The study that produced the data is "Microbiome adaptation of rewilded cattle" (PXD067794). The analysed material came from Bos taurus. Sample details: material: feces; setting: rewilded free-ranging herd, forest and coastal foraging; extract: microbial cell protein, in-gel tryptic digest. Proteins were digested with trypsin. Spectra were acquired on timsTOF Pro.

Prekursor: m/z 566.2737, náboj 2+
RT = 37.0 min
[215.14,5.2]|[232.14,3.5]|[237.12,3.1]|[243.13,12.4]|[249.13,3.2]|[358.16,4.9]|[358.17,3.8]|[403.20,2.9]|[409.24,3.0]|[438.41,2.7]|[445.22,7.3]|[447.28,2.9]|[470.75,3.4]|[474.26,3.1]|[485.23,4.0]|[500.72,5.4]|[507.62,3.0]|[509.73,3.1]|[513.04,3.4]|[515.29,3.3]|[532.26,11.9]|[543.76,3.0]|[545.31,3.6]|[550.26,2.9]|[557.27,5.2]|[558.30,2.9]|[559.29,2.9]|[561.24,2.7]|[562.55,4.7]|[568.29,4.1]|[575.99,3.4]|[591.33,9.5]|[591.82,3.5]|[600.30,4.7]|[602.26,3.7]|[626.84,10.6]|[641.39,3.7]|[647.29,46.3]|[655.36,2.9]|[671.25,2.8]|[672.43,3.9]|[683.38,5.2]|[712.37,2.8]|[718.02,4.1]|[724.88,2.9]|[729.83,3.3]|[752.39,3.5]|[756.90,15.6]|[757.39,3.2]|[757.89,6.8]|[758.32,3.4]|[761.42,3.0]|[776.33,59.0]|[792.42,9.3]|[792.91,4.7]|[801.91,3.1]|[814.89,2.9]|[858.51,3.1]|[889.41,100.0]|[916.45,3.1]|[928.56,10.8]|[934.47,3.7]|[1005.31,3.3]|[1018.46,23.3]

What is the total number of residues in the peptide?
It contains 9 residues.

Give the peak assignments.
232.14 y2 +GR; 532.26 y4 +WN; 647.29 y5 +D; 776.33 y6 +E; 889.41 y7 +L; 445.22 y7 2+; 1018.46 y8 +Q[Deamidated]; 509.73 y8 2+; 243.13 b2 +IQ[Deamidated]; 600.30 b5 +LED; 758.32 y6-H2O; 557.27 prec-H2O 2+; 358.16 internal LED

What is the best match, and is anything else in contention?
IQ[Deamidated]LEDWNGR, probability 0.99

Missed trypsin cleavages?
No missed cleavages.

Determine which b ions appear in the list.
b2 and b5.